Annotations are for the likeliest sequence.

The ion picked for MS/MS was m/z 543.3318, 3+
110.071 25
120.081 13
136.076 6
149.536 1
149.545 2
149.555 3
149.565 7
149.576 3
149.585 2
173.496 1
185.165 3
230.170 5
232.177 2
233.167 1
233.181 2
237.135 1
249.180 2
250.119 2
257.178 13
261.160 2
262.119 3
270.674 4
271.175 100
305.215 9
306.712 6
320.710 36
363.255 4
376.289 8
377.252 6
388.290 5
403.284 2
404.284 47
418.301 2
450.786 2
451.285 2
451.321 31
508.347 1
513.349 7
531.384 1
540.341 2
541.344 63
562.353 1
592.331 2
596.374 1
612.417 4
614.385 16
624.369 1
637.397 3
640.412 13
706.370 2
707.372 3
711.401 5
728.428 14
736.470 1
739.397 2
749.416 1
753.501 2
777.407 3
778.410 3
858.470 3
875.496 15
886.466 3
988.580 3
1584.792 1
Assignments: imm(H) = 110.07 | imm(F) = 120.08 | imm(Y) = 136.08 | int IF-CO = 233.17 | int HV = 237.14 | int IF = 261.16 | int FN = 262.12 | b2++ = 271.18 | cleaved tag = 305.22 | b3++ = 320.71 | a1 = 376.29 | b4++ = 377.25 | b1 = 404.28 | b5++ = 450.79 | b5++ iso1 = 451.29 | y1 = 451.32 | a2 = 513.35 | b2 = 541.34 | y2-H2O = 596.37 | a3 = 612.42 | y2 = 614.39 | b3 = 640.41 | y3-NH3 = 711.40 | y3 = 728.43 | b4 = 753.50 | y4-NH3 = 858.47 | y4 = 875.50 | y5 = 988.58
Sequence: [TMTpro]-VHVIFNYK[TMTpro]
How sure: very strong
Modifications: a TMTpro tag on the N-terminus and a TMTpro tag on K8 | Formula: C66[13C]14H124N14[15N]4O17 | Monoisotopic mass: 1626.9743 Da | Error: -0.4 ppm | Share of listed intensity explained: 81% | Bonds covered: 7 of 7 | Measured neutral mass: 1626.974 Da

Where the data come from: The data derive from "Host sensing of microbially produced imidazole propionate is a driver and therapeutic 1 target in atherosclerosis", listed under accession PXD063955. Origin (species): Mus musculus. Digestion enzyme: trypsin. These are HCD spectra acquired on Orbitrap Fusion.